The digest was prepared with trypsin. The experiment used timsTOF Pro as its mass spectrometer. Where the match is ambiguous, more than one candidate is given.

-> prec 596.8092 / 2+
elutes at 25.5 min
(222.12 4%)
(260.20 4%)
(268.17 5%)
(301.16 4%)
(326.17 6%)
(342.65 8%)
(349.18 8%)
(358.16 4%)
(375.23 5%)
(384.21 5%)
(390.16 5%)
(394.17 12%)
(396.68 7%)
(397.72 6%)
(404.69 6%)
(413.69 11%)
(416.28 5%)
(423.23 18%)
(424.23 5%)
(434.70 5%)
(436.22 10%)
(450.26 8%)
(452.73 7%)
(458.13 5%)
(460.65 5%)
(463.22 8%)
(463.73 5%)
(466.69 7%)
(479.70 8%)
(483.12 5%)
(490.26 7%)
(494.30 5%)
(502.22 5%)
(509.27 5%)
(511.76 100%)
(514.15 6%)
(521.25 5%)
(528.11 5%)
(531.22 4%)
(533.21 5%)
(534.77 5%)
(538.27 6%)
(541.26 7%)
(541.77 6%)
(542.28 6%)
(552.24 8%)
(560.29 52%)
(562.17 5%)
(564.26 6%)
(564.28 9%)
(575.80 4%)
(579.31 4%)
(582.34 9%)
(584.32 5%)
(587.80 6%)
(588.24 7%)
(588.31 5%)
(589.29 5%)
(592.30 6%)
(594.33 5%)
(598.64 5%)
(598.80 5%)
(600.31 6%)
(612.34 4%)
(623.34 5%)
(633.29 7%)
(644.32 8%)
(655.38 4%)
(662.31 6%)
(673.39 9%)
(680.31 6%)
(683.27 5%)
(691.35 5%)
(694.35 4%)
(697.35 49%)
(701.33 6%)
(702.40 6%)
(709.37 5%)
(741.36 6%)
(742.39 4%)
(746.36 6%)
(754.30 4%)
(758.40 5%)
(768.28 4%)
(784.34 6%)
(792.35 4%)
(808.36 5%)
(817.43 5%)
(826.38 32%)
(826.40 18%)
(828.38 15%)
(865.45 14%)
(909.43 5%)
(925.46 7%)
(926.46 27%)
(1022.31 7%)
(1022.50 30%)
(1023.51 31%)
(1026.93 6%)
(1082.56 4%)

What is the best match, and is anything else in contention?
GLPVEHHTFR
How sure: very strong, 99%

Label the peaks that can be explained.
b3 at 268.17; internal PVE at 326.17; y5++ at 349.18; y6-H2O++ at 404.69; y6++ at 413.69; y3 at 423.23; b8++ at 436.22; y7++ at 463.22; y8++ at 511.76; y4-H2O at 542.28; y4 at 560.29; p-H2O++ at 587.80; p-NH3++ at 588.31; y5-NH3 at 680.31; y5 at 697.35; internal PVEHHT at 701.33; y6 at 826.40; y7 at 925.46; y8 at 1022.50

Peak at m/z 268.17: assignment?
Ion: b3. m/z: 268.17. Corresponds to the first 3 residues (GLP), charge 1+.

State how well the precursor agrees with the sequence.
Calc. m/z 596.8147, error -9.3 ppm.